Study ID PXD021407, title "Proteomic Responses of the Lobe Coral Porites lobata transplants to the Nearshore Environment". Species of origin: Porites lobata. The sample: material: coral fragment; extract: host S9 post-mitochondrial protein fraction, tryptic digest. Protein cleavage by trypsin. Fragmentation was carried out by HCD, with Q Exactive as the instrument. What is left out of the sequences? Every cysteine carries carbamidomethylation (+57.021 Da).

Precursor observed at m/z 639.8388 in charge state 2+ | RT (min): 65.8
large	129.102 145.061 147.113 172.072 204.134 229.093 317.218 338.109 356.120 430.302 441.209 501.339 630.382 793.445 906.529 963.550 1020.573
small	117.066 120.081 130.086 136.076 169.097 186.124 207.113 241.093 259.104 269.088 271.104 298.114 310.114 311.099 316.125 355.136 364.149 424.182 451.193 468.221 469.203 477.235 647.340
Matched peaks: 147.113 (y_1); 204.134 (y_2); 317.218 (y_3); 430.302 (y_4); 501.339 (y_5); 630.382 (y_6); 793.445 (y_7); 906.529 (y_8); 963.550 (y_9); 1020.573 (y_10); 145.061 (b_2); 259.104 (b_3); 316.125 (b_4); 129.102 (y_1-H2O); 130.086 (y_1-NH3); 186.124 (y_2-H2O); 241.093 (b_3-H2O); 298.114 (b_4-H2O); 355.136 (b_5-H2O); 356.120 (b_5-NH3); 468.221 (b_6-H2O); 469.203 (b_6-NH3); 117.066 (a_2); 172.072 (internal GN); 229.093 (internal GNG); 364.149 (internal YEA); 477.235 (internal LYEA); 136.076 (Y immonium)
Sequence: SGNGGLYEALLGK (prob. 99%)
Formula: C56H91N15O19 | Mass error: +1.2 ppm | Matched intensity: 82% | Cleavages seen: 11 of 12 | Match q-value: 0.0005 | Protein match: UDP-N-acetylglucosamine diphosphorylase (PLOB_00012769, A0ABN8R438) | Protein positions: 222-234 | Observed mass: 1277.663 Da | Order not fixed by the main ion series: S1-G2